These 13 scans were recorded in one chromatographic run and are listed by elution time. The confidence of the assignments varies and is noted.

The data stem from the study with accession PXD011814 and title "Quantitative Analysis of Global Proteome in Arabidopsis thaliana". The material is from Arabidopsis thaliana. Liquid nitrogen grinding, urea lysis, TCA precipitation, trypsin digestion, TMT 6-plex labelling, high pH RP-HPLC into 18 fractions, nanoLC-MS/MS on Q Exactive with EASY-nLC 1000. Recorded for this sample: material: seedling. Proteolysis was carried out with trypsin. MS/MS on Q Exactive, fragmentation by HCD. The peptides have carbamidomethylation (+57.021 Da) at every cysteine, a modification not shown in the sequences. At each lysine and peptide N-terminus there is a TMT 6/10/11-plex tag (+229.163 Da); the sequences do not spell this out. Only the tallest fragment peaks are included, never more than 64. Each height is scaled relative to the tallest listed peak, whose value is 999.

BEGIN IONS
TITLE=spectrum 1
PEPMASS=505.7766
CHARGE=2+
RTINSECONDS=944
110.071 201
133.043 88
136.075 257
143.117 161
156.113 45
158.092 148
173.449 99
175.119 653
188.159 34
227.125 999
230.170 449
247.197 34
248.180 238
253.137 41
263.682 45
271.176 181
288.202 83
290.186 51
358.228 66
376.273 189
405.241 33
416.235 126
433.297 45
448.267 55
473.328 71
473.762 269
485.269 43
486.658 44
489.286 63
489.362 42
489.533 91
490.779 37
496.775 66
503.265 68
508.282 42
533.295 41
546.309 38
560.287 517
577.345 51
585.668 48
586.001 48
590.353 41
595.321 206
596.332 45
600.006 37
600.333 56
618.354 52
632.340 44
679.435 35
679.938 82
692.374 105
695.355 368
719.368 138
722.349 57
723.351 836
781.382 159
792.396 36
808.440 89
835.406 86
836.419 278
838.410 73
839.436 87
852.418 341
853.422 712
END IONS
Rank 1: GESGYLR
Estimated probability: 90%
Calculated mass: 1009.5395 Da | Share of listed intensity explained: 41% | Backbone bonds with an ion: 5 of 6 | Neutral mass: 1009.539 Da | Termini: one end was not made by the enzyme
Interpreted peaks:
136.075: imm(Y)
158.092: y1-NH3
175.119: y1
230.170: intact tag
271.176: y2-NH3
288.202: y2
416.235: b2
496.775: p-H2O++
503.265: b3
508.282: y4
560.287: b4
595.321: y5
695.355: a5
723.351: b5

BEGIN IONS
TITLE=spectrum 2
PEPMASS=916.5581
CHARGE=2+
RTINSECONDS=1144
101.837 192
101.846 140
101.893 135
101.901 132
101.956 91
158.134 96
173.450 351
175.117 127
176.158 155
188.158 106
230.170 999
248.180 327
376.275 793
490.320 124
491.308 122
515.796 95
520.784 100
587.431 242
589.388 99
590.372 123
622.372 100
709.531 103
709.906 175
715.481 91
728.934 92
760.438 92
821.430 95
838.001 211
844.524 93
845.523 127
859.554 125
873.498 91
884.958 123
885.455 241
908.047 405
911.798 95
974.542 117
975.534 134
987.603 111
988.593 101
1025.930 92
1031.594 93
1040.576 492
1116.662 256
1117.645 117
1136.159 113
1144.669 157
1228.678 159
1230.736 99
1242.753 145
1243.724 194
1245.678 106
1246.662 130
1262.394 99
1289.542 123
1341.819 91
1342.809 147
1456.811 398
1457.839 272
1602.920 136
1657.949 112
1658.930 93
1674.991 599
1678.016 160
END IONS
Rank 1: KQEEGIVVN(+0.98)K
Estimated probability: 40%
Neutral mass: 1831.102 Da
Interpreted peaks:
230.170: intact tag
376.275: y1
491.308: y2
515.796: b5++
587.431: b1
590.372: y3
715.481: b2
728.934: b9++
844.524: b3
859.554: y6
908.047: p-NH3++
988.593: y7
1117.645: y8
1228.678: y9-NH3
1242.753: b7
1245.678: y9
1341.819: b8

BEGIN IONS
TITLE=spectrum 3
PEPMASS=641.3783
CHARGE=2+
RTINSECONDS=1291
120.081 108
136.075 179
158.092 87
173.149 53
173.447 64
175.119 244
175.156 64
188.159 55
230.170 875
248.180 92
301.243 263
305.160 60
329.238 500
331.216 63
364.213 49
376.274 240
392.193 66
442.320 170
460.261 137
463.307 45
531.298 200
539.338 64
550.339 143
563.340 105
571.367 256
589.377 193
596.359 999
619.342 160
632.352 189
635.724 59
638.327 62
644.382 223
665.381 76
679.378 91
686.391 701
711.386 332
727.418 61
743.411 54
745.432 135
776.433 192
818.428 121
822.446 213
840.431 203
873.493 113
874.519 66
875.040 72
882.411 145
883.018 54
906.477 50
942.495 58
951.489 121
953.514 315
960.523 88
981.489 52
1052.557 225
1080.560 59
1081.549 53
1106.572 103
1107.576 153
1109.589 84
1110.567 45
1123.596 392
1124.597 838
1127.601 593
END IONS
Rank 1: VLEN(+0.98)GYK
Estimated probability: 99%
Calculated mass: 1280.7382 Da | Share of listed intensity explained: 44% | Backbone bonds with an ion: 6 of 6 | Neutral mass: 1280.742 Da
Interpreted peaks:
136.075: imm(Y)
230.170: intact tag
301.243: a1
329.238: b1
376.274: y1
442.320: b2
539.338: y2
571.367: b3
596.359: y3
686.391: b4
711.386: y4
743.411: b5
840.431: y5
906.477: b6
953.514: y6

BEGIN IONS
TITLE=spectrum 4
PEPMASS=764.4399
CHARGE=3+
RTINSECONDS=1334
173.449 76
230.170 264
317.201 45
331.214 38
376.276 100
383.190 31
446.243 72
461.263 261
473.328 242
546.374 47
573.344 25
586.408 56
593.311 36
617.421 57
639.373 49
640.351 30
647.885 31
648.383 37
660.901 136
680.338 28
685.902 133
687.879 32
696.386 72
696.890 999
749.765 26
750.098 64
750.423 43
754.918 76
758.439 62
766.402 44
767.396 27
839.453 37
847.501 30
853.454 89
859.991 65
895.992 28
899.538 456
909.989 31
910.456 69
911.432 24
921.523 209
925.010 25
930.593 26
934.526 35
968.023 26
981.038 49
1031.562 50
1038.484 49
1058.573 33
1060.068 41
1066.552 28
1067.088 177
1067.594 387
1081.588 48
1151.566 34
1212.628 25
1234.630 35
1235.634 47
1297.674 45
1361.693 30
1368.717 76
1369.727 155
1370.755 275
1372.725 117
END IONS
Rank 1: TIEKPVEDPSELPK, carrying a sodium ion in place of a proton (+21.982 Da) at an undetermined site
Estimated probability: 90%
Neutral mass: 2290.298 Da
Interpreted peaks:
230.170: intact tag
331.214: b1
376.276: y1
473.328: y2
573.344: b3
586.408: y3
639.373: b7++
687.879: b8-H2O++
696.890: b8++
758.439: p-H2O+++
853.454: b11++
859.991: y11++
899.538: y6
909.989: b12++
930.593: b4
981.038: y13++
1361.693: y10

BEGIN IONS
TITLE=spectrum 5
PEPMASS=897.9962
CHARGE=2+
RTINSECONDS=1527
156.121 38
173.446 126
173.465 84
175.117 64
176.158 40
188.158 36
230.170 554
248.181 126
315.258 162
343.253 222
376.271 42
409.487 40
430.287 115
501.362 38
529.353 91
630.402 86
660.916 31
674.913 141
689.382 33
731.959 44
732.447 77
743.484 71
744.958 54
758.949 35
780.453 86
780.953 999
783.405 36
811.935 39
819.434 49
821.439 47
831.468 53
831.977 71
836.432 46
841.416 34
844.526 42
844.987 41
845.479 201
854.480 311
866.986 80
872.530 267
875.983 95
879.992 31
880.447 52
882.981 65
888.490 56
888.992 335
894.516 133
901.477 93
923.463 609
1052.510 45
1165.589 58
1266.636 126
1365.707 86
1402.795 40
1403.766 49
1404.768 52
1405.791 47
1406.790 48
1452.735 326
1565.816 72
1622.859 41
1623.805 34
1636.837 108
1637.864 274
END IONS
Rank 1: ISVTLEPKPDES + a sodium ion in place of a proton (+21.982 Da) (site open)
Estimated probability: 90%
Neutral mass: 1793.978 Da
Interpreted peaks:
230.170: intact tag
315.258: a1
343.253: b1
430.287: b2
501.362: a3
529.353: b3
630.402: b4
689.382: internal PKPD(+21.98)
743.484: b5
780.953: b10++
845.479: b11++
872.530: b6
888.992: p-H2O++
923.463: y6
1052.510: y7
1165.589: y8
1266.636: y9
1365.707: y10
1452.735: y11

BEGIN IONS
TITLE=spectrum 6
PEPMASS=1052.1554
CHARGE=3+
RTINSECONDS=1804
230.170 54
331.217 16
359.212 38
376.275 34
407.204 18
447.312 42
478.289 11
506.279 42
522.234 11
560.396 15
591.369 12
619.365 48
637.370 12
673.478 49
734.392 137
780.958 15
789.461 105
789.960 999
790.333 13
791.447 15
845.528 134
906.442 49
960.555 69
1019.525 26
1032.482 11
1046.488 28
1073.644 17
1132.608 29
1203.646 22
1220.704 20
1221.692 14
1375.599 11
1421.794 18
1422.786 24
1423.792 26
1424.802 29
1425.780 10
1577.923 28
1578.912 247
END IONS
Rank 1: LPDSFRPSSNPGTGDFEVTYVDDTMR with a sodium ion in place of a proton (+21.982 Da); the site is not settled
Estimated probability: 40%
Other contenders: EFELPDNAGTVCCAHIDQTCCAK - 20%
Another sequence also explains some of the peaks.
Neutral mass: 3153.444 Da
Interpreted peaks, assuming the first:
230.170: intact tag
407.204: y3
522.234: y4
1046.488: p-NH3+++
1375.599: y11

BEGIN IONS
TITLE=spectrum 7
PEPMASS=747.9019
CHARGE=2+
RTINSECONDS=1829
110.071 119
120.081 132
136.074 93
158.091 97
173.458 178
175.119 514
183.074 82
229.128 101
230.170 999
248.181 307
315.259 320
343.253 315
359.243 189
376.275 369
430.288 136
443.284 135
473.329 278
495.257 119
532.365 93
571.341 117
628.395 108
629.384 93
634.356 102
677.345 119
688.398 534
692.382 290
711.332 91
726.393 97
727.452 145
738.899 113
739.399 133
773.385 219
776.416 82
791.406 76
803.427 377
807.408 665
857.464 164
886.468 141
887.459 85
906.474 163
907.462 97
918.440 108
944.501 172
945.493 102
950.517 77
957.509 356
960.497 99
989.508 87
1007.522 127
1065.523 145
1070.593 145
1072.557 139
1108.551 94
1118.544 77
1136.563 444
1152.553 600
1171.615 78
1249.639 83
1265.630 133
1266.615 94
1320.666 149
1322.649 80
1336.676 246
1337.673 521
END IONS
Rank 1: ISFDDVTEIAR
Estimated probability: 99%
Calculated mass: 1493.7929 Da | Share of listed intensity explained: 54% | Backbone bonds with an ion: 10 of 10 | Neutral mass: 1493.789 Da | Termini: one end was not made by the enzyme
Interpreted peaks:
120.081: imm(F)
158.091: y1-NH3
175.119: y1
229.128: y2-NH3
230.170: intact tag
315.259: a1
343.253: b1
359.243: y3
430.288: b2
688.398: y6
692.382: b4
738.899: p-H2O++
739.399: p-NH3++
803.427: y7
807.408: b5
906.474: b6
918.440: y8
989.508: b7-H2O
1007.522: b7
1065.523: y9
1118.544: b8-H2O
1136.563: b8
1152.553: y10
1249.639: b9
1320.666: b10

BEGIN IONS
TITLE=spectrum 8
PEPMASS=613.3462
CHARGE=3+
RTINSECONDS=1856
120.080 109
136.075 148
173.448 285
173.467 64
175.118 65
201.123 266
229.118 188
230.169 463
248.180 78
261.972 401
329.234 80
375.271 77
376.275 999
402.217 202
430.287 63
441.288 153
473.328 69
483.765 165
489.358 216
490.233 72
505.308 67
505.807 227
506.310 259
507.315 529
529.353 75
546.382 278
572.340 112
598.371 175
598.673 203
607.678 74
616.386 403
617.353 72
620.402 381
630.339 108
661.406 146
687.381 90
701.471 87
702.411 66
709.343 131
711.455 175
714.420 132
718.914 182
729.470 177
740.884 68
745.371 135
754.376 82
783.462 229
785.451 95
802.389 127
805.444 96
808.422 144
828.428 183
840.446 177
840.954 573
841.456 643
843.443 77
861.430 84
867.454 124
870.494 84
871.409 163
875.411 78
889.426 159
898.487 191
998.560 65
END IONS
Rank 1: EMVLDRMTSGLK
Estimated probability: 15%
Other contenders: GDITPDELSAVIK plus a sodium ion in place of a proton (+21.982 Da), site not determined - 15%
Another sequence also explains some of the peaks.
Neutral mass: 1837.017 Da
Interpreted peaks, assuming the first:
230.169: intact tag
376.275: y1
489.358: y2
529.353: y3-NH3
546.382: y3
607.678: p-NH3+++
616.386: y4-NH3
702.411: b4

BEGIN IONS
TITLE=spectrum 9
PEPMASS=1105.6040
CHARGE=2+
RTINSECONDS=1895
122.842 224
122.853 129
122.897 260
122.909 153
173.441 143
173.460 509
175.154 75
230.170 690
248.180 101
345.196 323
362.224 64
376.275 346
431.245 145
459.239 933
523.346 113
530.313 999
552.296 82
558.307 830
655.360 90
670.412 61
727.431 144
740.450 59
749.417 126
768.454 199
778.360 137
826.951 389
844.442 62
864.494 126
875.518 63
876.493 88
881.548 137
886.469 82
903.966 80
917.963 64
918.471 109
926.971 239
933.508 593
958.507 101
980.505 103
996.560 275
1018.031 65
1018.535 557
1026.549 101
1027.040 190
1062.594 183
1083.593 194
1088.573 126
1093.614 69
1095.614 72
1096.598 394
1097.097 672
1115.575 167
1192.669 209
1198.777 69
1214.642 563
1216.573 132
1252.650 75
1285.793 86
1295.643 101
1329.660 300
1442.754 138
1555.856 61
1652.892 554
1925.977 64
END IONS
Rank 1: unknown
Neutral mass: 2209.193 Da

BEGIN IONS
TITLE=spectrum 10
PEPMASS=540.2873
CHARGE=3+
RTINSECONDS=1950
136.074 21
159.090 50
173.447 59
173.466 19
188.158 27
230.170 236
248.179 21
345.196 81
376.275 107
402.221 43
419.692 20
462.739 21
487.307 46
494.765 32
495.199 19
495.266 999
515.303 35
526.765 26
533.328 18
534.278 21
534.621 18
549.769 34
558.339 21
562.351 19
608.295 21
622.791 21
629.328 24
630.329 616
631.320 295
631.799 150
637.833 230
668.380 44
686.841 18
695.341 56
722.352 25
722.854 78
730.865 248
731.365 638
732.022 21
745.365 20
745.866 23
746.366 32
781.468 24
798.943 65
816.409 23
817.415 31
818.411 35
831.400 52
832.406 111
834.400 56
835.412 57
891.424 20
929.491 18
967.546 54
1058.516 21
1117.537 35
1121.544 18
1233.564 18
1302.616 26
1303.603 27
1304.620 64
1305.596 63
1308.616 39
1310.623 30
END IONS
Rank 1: DGIDWLEYK + a sodium ion in place of a proton (+21.982 Da) (site open)
Estimated probability: 90%
Neutral mass: 1617.840 Da
Interpreted peaks:
136.074: imm(Y)
159.090: imm(W)
230.170: intact tag
345.196: b1
376.275: y1
402.221: b2
487.307: a3
495.266: y5++
515.303: b3
630.329: b4
637.833: y8++
816.409: b5
929.491: b6

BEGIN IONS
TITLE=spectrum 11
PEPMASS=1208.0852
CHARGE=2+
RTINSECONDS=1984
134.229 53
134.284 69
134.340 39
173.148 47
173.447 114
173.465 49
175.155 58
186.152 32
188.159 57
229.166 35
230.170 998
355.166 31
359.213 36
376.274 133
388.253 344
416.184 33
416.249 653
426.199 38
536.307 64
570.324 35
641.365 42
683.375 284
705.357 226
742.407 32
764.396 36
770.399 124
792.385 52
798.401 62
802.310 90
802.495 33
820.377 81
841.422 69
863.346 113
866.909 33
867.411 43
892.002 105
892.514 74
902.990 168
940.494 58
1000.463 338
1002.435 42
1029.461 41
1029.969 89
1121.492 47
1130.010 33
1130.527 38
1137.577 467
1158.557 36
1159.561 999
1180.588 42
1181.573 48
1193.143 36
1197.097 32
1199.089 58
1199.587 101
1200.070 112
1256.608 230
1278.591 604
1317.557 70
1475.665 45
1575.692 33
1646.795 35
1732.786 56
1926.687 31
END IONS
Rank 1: WPGAEAVGSGDPLEDFCK with a sodium ion in place of a proton (+21.982 Da); the site is not settled
Estimated probability: 90%
Neutral mass: 2414.156 Da
Interpreted peaks:
230.170: intact tag
376.274: y1
388.253: a1
416.249: b1
426.199: internal PGAEA
536.307: y2
570.324: b3
641.365: b4
683.375: y3
742.407: a5
770.399: b5
798.401: y4
940.494: b7
1000.463: y17++
1137.577: y7
1199.089: p-H2O++
1199.587: p-NH3++
1278.591: b11
1475.665: y11
1732.786: b15

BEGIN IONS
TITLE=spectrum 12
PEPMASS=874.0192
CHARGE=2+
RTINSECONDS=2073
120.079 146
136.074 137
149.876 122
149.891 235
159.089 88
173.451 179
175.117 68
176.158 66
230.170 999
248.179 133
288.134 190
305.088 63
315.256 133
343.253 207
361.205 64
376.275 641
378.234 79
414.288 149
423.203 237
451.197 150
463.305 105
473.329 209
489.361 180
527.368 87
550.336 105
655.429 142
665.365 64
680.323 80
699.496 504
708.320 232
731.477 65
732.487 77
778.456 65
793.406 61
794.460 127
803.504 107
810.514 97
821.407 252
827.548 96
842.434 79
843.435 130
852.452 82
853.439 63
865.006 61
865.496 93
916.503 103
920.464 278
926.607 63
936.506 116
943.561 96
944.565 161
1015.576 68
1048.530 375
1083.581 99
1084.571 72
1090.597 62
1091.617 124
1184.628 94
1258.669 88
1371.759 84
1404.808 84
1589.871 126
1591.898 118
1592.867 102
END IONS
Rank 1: MW(+31.99)ELVQPLLK
Estimated probability: 85%
Calculated mass: 1746.0156 Da | Share of listed intensity explained: 47% | Backbone bonds with an ion: 7 of 9 | Source protein: Nucleic acid-binding, OB-fold-like protein (F24G16.250, Q9M1X8) | Position in protein: 232-241 | Neutral mass: 1746.024 Da
Interpreted peaks:
159.089: imm(W)
230.170: intact tag
361.205: b1
376.275: y1
414.288: y5++
489.361: y2
680.323: a3
699.496: y4
708.320: b3
793.406: a4
810.514: y5-NH3
821.407: b4
827.548: y5
865.006: p-H2O++
865.496: p-NH3++
920.464: b5
926.607: y6
1048.530: b6
1258.669: b8
1371.759: b9

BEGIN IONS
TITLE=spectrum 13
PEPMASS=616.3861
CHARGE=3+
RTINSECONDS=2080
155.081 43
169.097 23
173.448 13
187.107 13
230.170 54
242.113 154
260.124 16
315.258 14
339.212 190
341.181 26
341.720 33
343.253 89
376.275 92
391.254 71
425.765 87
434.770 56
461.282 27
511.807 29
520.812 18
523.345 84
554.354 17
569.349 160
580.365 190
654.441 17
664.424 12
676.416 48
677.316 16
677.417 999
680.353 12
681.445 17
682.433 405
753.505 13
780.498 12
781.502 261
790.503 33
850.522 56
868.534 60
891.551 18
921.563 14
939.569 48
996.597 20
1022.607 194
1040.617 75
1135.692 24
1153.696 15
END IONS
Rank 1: no reliable match
Neutral mass: 1846.136 Da